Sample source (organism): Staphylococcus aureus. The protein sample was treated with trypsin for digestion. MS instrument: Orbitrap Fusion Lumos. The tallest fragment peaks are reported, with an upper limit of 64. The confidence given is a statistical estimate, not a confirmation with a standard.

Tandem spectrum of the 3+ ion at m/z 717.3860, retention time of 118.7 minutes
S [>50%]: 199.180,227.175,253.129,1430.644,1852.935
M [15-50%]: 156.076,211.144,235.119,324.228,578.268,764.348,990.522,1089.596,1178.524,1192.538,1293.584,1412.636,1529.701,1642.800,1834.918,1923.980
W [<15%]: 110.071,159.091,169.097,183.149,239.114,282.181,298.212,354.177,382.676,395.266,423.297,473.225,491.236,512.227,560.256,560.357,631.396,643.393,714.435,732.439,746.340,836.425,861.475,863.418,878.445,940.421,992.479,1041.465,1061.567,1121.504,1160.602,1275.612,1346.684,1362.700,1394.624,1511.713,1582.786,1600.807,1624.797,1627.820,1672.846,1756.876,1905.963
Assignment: LLAPILVHTAEEVWSHTPH
How sure: 0.99
Chemical formula: C100H152N26O27; Theoretical neutral mass: 2149.1320 Da; Mass error: +1.9 ppm; Intensity explained: 81%; Backbone bonds with an ion: 16 of 18; Order not shown by the fragments: none
Explained peaks: y1 (156.076); y2 (253.129); y3 (354.177); y4 (491.236); y5 (578.268); y6 (764.348); y6^2 (382.676); y7 (863.418); y9 (1121.504); y10 (1192.538); y11 (1293.584); y12 (1430.644); y13 (1529.701); y14 (1642.800); y15^2 (878.445); y16 (1852.935); y17 (1923.980); b2 (227.175); b3 (298.212); b4 (395.266); y2-18 (235.119); y4-18 (473.225); y5-18 (560.256); y6-18 (746.340); y12-18 (1412.636); y13-18 (1511.713); y14-18 (1624.797); y16-18 (1834.918); y17-18 (1905.963); a2 (199.180); int(AP) (169.097); int(PI-28) (183.149); int(PI) (211.144); int(HT) (239.114); int(LAP) (282.181); int(PIL) (324.228); int(PILV) (423.297); int(WSHT) (512.227); int(PILVH) (560.357); imm. H (110.071); imm. W (159.091)